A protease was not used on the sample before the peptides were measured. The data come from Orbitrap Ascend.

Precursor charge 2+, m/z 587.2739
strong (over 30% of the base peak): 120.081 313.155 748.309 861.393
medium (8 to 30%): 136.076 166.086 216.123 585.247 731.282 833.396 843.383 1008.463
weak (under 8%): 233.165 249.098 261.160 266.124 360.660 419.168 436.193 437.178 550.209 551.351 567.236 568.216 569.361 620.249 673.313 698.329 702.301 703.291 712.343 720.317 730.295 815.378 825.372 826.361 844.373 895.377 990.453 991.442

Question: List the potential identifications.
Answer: QHSTMYLFF (near certain)

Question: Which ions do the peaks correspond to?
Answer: Imm-F = 120.081; Imm-Y = 136.076; y1 = 166.086; internal-LF-CO = 233.165; b2-NH3 = 249.098; internal-LF = 261.160; b2 = 266.124; y2 = 313.155; b4-H2O = 436.193; b4-NH3 = 437.178; b5-H2O = 567.236; b5-NH3 = 568.216; b5 = 585.247; a6 = 720.317; b6-H2O = 730.295; b6-NH3 = 731.282; b6 = 748.309; a7 = 833.396; b7-H2O = 843.383; b7-NH3 = 844.373; b7 = 861.393; b8-H2O = 990.453; b8-NH3 = 991.442; b8 = 1008.463